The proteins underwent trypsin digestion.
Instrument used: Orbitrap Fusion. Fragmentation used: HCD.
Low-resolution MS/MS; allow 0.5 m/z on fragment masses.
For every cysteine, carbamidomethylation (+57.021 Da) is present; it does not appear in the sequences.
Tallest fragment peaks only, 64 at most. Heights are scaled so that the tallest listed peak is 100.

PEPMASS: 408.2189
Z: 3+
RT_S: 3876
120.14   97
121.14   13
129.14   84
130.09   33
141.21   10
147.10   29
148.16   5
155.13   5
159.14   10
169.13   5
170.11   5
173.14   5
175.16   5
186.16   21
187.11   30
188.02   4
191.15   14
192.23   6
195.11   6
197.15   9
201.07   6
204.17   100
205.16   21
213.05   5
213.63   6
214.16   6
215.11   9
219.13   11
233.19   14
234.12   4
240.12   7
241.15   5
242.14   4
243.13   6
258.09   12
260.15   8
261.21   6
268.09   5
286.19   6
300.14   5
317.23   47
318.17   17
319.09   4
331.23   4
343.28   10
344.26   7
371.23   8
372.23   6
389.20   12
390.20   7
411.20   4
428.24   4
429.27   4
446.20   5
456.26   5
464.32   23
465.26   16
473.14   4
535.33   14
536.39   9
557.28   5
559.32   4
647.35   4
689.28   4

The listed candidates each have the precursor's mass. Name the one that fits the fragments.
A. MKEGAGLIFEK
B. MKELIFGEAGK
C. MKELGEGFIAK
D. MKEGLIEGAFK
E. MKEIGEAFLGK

The answer is E. Matched b and y ions per candidate: 8 for A, 6 for B, 11 for C, 9 for D and 13 for E.

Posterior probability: 99%
Fragment annotation:
120.14	imm. F
129.14	y1-H2O
147.10	y1
159.14	y3++
186.16	y2-H2O
187.11	y2-NH3
204.17	y2
260.15	b2
317.23	y3
389.20	b3
464.32	y4
535.33	y5
559.32	b5